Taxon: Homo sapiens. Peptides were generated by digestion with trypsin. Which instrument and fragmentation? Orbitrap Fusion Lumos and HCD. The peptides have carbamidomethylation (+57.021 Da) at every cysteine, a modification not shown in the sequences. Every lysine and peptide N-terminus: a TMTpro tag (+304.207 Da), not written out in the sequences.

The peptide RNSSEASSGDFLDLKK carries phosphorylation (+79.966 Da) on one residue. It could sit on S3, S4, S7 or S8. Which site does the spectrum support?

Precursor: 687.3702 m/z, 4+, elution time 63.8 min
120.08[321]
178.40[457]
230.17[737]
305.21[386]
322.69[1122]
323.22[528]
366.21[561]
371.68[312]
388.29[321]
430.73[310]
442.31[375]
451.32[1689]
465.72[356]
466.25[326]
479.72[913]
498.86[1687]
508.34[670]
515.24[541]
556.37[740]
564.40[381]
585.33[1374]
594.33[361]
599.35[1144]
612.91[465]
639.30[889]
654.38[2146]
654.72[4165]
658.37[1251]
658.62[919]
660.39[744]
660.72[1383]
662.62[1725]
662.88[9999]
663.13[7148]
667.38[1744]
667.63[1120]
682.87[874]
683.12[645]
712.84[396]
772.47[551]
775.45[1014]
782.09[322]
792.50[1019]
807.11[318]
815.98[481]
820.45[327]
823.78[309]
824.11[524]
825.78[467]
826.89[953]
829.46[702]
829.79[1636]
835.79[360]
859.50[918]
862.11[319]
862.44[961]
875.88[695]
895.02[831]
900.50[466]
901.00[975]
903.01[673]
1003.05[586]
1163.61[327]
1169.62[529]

Ion evidence (b3++ at 371.68 and y13++ at 1003.05) fits S3, not S4. The ion evidence from b5++ at 479.72, y10++ at 859.50 and y11++ at 895.02 matches a modified S3 and not a modification on S7. Modification at S3 explains b5++ at 479.72, y10++ at 859.50 and y11++ at 895.02; modification at S8 does not. Result: site S3, RNS[+79.9663]SEASSGDFLDLKK.

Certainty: firm
Fragment matches:
mz,ion
451.32,y1+
442.31,y2++
498.86,y3++
556.37,y4++
612.91,y5++
772.47,y8++
815.98,y9++
859.50,y10++
895.02,y11++
1003.05,y13++
371.68,b3++
479.72,b5++
515.24,b6++
875.88,b13++
322.69,b3-H3PO4++
366.21,b4-H3PO4++
430.73,b5-H3PO4++
466.25,b6-H3PO4++
639.30,b10-H3PO4++
712.84,b11-H3PO4++
826.89,b13-H3PO4++
662.88,p-H3PO4++++
682.87,p-H2O++++
683.12,p-NH3++++
120.08,Imm-F
305.21,whole tag
663.13,p-H3PO4++++ iso1